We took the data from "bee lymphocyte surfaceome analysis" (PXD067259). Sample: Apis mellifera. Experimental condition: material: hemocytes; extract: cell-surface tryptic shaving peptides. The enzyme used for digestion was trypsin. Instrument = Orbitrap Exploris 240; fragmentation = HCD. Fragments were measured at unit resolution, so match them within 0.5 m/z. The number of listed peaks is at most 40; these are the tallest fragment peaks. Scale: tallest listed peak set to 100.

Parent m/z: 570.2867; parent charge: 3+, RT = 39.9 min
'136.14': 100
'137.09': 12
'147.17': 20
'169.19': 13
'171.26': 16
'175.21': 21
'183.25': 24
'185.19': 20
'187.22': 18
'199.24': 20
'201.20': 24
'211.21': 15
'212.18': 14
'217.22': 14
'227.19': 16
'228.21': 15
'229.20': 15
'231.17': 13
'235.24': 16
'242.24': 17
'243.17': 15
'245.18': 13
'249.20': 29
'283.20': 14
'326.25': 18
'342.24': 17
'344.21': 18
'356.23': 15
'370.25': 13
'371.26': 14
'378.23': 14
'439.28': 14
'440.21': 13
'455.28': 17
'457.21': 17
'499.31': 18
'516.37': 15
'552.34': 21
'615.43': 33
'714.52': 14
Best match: M[Oxidation]TEPIDEYVVQQLK
Probability correct: 0.99
Modifications: oxidation on M1
Molecular formula: C75H121N17O26S
Intensity explained: 43%
Cleavages seen: 7 of 13
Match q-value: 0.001
Observed mass: 1707.838 Da
Fragment annotation: [(136.14, "immonium Y"), (615.43, "y(5)"), (249.20, "b(2)"), (147.17, "y(1)"), (499.31, "y(4)-NH3"), (242.24, "y(2)-H2O"), (457.21, "b(4)-H2O"), (516.37, "y(4)"), (714.52, "y(6)"), (439.28, "y(7)(2+)"), (371.26, "y(3)-NH3"), (378.23, "b(3)"), (231.17, "b(2)-H2O"), (370.25, "y(3)-H2O")]